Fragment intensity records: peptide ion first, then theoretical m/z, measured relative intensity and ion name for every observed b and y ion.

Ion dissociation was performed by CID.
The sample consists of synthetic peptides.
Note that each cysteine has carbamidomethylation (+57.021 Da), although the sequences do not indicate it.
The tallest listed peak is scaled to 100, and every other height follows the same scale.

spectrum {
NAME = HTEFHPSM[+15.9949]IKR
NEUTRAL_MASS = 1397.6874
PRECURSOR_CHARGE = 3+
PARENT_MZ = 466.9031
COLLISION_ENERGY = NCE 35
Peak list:
| 749.337 | 1 | = b(6);
| 747.418 | 17 | = y(6);
| 652.284 | 30 | = b(5);
| 650.365 | 6 | = y(5);
| 631.322 | 32 | = y(10)^2;
| 612.795 | 13 | = b(10)^2;
| 580.798 | 12 | = y(9)^2;
| 563.333 | 9 | = y(4);
| 548.748 | 5 | = b(9)^2;
| 516.276 | 23 | = y(8)^2;
| 515.225 | 8 | = b(4);
| 492.206 | 3 | = b(8)^2;
| 442.742 | 4 | = y(7)^2;
| 418.688 | 7 | = b(7)^2;
| 416.298 | 3 | = y(3);
| 374.213 | 100 | = y(6)^2;
| 368.156 | 6 | = b(3);
| 326.646 | 10 | = b(5)^2;
| 325.686 | 2 | = y(5)^2;
| 239.114 | 5 | = b(2);
| 175.119 | 11 | = y(1)
}

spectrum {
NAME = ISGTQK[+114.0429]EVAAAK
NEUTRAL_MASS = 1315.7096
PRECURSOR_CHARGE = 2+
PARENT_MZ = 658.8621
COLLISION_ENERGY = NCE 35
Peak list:
| 1203.633 | 2 | = y(11);
| 1170.611 | 10 | = b(11);
| 1116.601 | 9 | = y(10);
| 1099.574 | 15 | = b(10);
| 1059.579 | 2 | = y(9);
| 1028.537 | 10 | = b(9);
| 958.532 | 13 | = y(8);
| 957.500 | 12 | = b(8);
| 858.432 | 7 | = b(7);
| 830.473 | 19 | = y(7);
| 729.389 | 5 | = b(6);
| 602.320 | 100 | = y(11)^2;
| 588.335 | 15 | = y(6);
| 585.809 | 4 | = b(11)^2;
| 558.804 | 74 | = y(10)^2;
| 550.291 | 48 | = b(10)^2;
| 530.293 | 14 | = y(9)^2;
| 487.251 | 3 | = b(5);
| 479.769 | 6 | = y(8)^2;
| 459.293 | 13 | = y(5);
| 360.224 | 16 | = y(4);
| 289.187 | 13 | = y(3);
| 218.150 | 7 | = y(2);
| 201.123 | 3 | = b(2)
}

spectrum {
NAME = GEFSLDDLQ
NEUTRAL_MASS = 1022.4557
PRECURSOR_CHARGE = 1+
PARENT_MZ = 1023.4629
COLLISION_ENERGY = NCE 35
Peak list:
| 966.441 | 6 | = y(8);
| 877.394 | 100 | = b(8);
| 837.399 | 13 | = y(7);
| 764.310 | 15 | = b(7);
| 690.330 | 7 | = y(6);
| 649.283 | 9 | = b(6);
| 603.298 | 4 | = y(5);
| 534.256 | 4 | = b(5);
| 490.214 | 2 | = y(4);
| 334.140 | 1 | = b(3)
}

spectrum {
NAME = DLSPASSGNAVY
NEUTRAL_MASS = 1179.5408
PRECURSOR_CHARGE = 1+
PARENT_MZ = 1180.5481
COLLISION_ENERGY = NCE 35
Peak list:
| 1065.521 | 3 | = y(11);
| 999.474 | 100 | = b(11);
| 952.437 | 24 | = y(10);
| 900.406 | 31 | = b(10);
| 865.405 | 65 | = y(9);
| 829.369 | 7 | = b(9);
| 768.352 | 4 | = y(8);
| 715.326 | 2 | = b(8);
| 697.315 | 7 | = y(7);
| 658.304 | 2 | = b(7);
| 610.283 | 2 | = y(6);
| 571.272 | 1 | = b(6)
}

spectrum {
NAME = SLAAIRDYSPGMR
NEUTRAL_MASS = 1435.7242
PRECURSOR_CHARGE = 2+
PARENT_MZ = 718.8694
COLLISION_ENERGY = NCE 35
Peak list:
| 1262.620 | 8 | = b(12);
| 1131.579 | 4 | = b(11);
| 981.457 | 1 | = y(8);
| 977.505 | 13 | = b(9);
| 890.473 | 4 | = b(8);
| 825.356 | 11 | = y(7);
| 727.410 | 26 | = b(7);
| 710.329 | 100 | = y(6);
| 675.353 | 15 | = y(12)^2;
| 631.814 | 3 | = b(12)^2;
| 618.811 | 4 | = y(11)^2;
| 612.383 | 8 | = b(6);
| 583.293 | 4 | = y(10)^2;
| 547.266 | 7 | = y(5);
| 537.783 | 11 | = b(10)^2;
| 491.232 | 3 | = y(8)^2;
| 489.256 | 1 | = b(9)^2;
| 460.234 | 10 | = y(4);
| 456.282 | 4 | = b(5);
| 445.740 | 2 | = b(8)^2;
| 413.182 | 2 | = y(7)^2;
| 363.181 | 1 | = y(3);
| 355.668 | 2 | = y(6)^2;
| 343.198 | 15 | = b(4);
| 272.160 | 5 | = b(3)
}

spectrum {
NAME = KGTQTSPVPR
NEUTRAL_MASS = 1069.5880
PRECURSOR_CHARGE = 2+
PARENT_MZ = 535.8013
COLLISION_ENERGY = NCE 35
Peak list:
| 942.500 | 100 | = y(9);
| 896.484 | 10 | = b(9);
| 885.479 | 24 | = y(8);
| 799.431 | 34 | = b(8);
| 784.431 | 31 | = y(7);
| 656.373 | 69 | = y(6);
| 603.310 | 10 | = b(6);
| 555.325 | 41 | = y(5);
| 516.278 | 14 | = b(5);
| 471.754 | 17 | = y(9)^2;
| 468.293 | 48 | = y(4);
| 448.745 | 10 | = b(9)^2;
| 443.243 | 31 | = y(8)^2;
| 415.230 | 7 | = b(4);
| 392.719 | 14 | = y(7)^2;
| 371.240 | 3 | = y(3);
| 328.690 | 10 | = y(6)^2;
| 287.171 | 7 | = b(3);
| 272.172 | 24 | = y(2);
| 186.124 | 7 | = b(2);
| 175.119 | 17 | = y(1)
}

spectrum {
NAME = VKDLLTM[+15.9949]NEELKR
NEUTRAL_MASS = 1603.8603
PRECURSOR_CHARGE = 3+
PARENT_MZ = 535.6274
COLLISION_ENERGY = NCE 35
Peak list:
| 788.426 | 2 | = y(6);
| 753.403 | 9 | = y(12)^2;
| 689.356 | 100 | = y(11)^2;
| 631.842 | 9 | = y(10)^2;
| 575.300 | 7 | = y(9)^2;
| 569.366 | 2 | = b(5);
| 545.341 | 2 | = y(4);
| 518.758 | 8 | = y(8)^2;
| 468.234 | 2 | = y(7)^2;
| 456.282 | 1 | = b(4);
| 416.298 | 1 | = y(3);
| 343.198 | 2 | = b(3);
| 228.171 | 4 | = b(2)
}

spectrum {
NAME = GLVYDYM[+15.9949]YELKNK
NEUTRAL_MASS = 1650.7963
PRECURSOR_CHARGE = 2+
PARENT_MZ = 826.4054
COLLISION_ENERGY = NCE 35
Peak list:
| 1505.698 | 2 | = b(12);
| 1382.630 | 7 | = y(10);
| 1263.560 | 3 | = b(10);
| 1219.566 | 9 | = y(9);
| 1150.476 | 3 | = b(9);
| 1104.539 | 10 | = y(8);
| 1021.434 | 1 | = b(8);
| 941.476 | 3 | = y(7);
| 858.370 | 2 | = b(7);
| 794.441 | 100 | = y(6);
| 741.353 | 14 | = y(11)^2;
| 711.335 | 1 | = b(6);
| 691.818 | 17 | = y(10)^2;
| 631.377 | 2 | = y(5);
| 610.287 | 1 | = y(9)^2;
| 552.773 | 3 | = y(8)^2;
| 548.271 | 2 | = b(5);
| 502.335 | 4 | = y(4);
| 389.251 | 1 | = y(3);
| 270.181 | 2 | = b(3);
| 261.156 | 2 | = y(2)
}

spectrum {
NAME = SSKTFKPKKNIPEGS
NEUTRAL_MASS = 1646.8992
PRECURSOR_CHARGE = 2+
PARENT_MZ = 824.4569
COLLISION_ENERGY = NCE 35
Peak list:
| 1345.747 | 8 | = y(12);
| 1259.747 | 100 | = b(11);
| 1244.700 | 11 | = y(11);
| 1146.663 | 3 | = b(10);
| 1097.631 | 21 | = y(10);
| 1032.620 | 12 | = b(9);
| 969.536 | 64 | = y(9);
| 904.525 | 6 | = b(8);
| 872.484 | 1 | = y(8);
| 780.941 | 11 | = y(14)^2;
| 776.430 | 5 | = b(7);
| 771.936 | 41 | = b(14)^2;
| 744.389 | 24 | = y(7);
| 743.425 | 60 | = b(13)^2;
| 737.425 | 12 | = y(13)^2;
| 679.377 | 34 | = b(6);
| 673.377 | 11 | = y(12)^2;
| 630.377 | 16 | = b(11)^2;
| 616.294 | 2 | = y(6);
| 551.282 | 19 | = b(5);
| 549.319 | 1 | = y(10)^2;
| 502.251 | 6 | = y(5);
| 404.214 | 12 | = b(4);
| 389.167 | 46 | = y(4);
| 372.698 | 3 | = y(7)^2;
| 303.166 | 3 | = b(3)
}

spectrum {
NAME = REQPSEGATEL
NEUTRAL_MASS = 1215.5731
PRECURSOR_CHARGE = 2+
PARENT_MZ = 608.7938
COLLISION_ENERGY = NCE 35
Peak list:
| 1085.486 | 10 | = b(10);
| 956.443 | 44 | = b(9);
| 931.437 | 2 | = y(9);
| 855.396 | 52 | = b(8);
| 803.378 | 46 | = y(8);
| 784.358 | 6 | = b(7);
| 727.337 | 28 | = b(6);
| 619.293 | 4 | = y(6);
| 598.294 | 10 | = b(5);
| 543.247 | 100 | = b(10)^2;
| 511.262 | 4 | = b(4);
| 490.251 | 14 | = y(5);
| 478.725 | 20 | = b(9)^2;
| 433.229 | 2 | = y(4);
| 428.201 | 10 | = b(8)^2;
| 414.210 | 62 | = b(3);
| 362.192 | 22 | = y(3);
| 286.151 | 4 | = b(2);
| 261.145 | 10 | = y(2)
}

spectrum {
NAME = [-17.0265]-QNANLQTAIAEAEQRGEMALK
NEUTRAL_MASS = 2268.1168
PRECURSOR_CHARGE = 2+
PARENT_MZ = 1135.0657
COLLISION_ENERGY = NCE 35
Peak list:
| 1938.897 | 8 | = b(18);
| 1807.857 | 19 | = b(17);
| 1745.885 | 9 | = y(16);
| 1678.814 | 2 | = b(16);
| 1621.793 | 11 | = b(15);
| 1617.827 | 30 | = y(15);
| 1516.779 | 27 | = y(14);
| 1445.742 | 38 | = y(13);
| 1337.633 | 2 | = b(13);
| 1332.658 | 94 | = y(12);
| 1261.620 | 34 | = y(11);
| 1208.591 | 2 | = b(12);
| 1061.541 | 21 | = y(9);
| 1022.528 | 11 | = y(19)^2;
| 1008.511 | 7 | = b(10);
| 1005.471 | 13 | = b(19)^2;
| 987.010 | 13 | = y(18)^2;
| 969.952 | 3 | = b(18)^2;
| 937.474 | 18 | = b(9);
| 932.498 | 43 | = y(8);
| 929.988 | 13 | = y(17)^2;
| 904.432 | 3 | = b(17)^2;
| 873.446 | 20 | = y(16)^2;
| 839.911 | 2 | = b(16)^2;
| 824.390 | 9 | = b(8);
| 811.400 | 1 | = b(15)^2;
| 809.417 | 11 | = y(15)^2;
| 804.440 | 18 | = y(7);
| 758.893 | 3 | = y(14)^2;
| 753.353 | 25 | = b(7);
| 723.375 | 3 | = y(13)^2;
| 666.832 | 2 | = y(12)^2;
| 652.305 | 14 | = b(6);
| 648.339 | 8 | = y(6);
| 631.314 | 1 | = y(11)^2;
| 591.317 | 2 | = y(5);
| 524.246 | 100 | = b(5);
| 462.274 | 14 | = y(4);
| 411.162 | 24 | = b(4);
| 331.234 | 2 | = y(3)
}

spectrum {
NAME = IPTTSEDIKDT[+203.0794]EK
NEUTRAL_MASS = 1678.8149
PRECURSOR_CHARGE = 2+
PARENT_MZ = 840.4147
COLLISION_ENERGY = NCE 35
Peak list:
| 1533.717 | 5 | = b(12);
| 1469.685 | 8 | = y(11);
| 1404.674 | 2 | = b(11);
| 1368.638 | 10 | = y(10);
| 1267.590 | 40 | = y(9);
| 1180.558 | 10 | = y(8);
| 1100.547 | 100 | = b(10);
| 1051.515 | 23 | = y(7);
| 985.520 | 55 | = b(9);
| 936.488 | 23 | = y(6);
| 857.425 | 30 | = b(8);
| 823.404 | 36 | = y(5);
| 783.873 | 59 | = y(12)^2;
| 767.362 | 3 | = b(12)^2;
| 744.341 | 87 | = b(7);
| 735.346 | 36 | = y(11)^2;
| 695.309 | 36 | = y(4);
| 684.822 | 11 | = y(10)^2;
| 634.299 | 81 | = y(9)^2;
| 629.314 | 18 | = b(6);
| 590.783 | 3 | = y(8)^2;
| 580.282 | 33 | = y(3);
| 550.777 | 6 | = b(10)^2;
| 526.261 | 1 | = y(7)^2;
| 500.271 | 15 | = b(5);
| 493.264 | 6 | = b(9)^2;
| 413.239 | 6 | = b(4);
| 312.192 | 5 | = b(3);
| 276.155 | 3 | = y(2)
}